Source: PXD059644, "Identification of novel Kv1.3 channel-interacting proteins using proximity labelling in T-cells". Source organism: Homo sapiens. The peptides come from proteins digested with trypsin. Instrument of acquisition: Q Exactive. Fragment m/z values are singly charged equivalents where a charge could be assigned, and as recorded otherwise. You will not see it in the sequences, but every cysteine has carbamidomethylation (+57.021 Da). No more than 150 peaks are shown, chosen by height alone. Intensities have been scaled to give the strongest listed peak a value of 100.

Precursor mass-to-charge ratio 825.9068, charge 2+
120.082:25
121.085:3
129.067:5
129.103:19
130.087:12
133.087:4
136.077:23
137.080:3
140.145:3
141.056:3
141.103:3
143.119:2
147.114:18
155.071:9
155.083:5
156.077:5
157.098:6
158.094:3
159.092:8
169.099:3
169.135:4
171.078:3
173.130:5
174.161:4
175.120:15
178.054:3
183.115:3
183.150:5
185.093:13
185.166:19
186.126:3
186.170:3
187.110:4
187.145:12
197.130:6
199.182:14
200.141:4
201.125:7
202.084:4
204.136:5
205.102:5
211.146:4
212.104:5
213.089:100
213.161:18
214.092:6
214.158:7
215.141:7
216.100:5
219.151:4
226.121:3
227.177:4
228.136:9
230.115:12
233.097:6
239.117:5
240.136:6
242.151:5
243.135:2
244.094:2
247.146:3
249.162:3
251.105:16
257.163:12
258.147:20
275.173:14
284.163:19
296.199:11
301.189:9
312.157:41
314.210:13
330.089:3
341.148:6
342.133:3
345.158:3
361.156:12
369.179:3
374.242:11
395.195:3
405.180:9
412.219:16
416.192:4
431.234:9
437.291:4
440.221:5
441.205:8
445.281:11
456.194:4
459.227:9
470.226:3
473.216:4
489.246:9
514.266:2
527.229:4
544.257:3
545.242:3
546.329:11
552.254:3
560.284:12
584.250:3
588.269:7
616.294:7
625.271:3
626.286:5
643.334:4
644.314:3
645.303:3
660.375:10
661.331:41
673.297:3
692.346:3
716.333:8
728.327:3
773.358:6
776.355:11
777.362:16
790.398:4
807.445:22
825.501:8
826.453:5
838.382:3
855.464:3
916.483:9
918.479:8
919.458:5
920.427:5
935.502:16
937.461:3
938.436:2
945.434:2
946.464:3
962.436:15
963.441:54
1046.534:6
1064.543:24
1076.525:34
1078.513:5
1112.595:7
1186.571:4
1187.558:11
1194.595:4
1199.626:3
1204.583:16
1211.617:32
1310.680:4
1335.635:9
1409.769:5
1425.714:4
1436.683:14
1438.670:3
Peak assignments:
imm(F) 120.082
imm(F) iso1 121.085
y1-NH3 158.094
imm(W) 159.092
y1 175.120
a2 187.145
b2-H2O 197.130
b2 215.141
y8-NH3^2 473.216
y4 489.246
y5 560.284
y6-NH3 644.314
y6 661.331
y7 776.355
y8 962.436
y12 1436.683
Peptide: TILVDFWDTAGQER (moderate); or TIVLDFWDTAGQER (very weak)
Two adjacent residues could be the other way round.
Observed mass: 1649.799 Da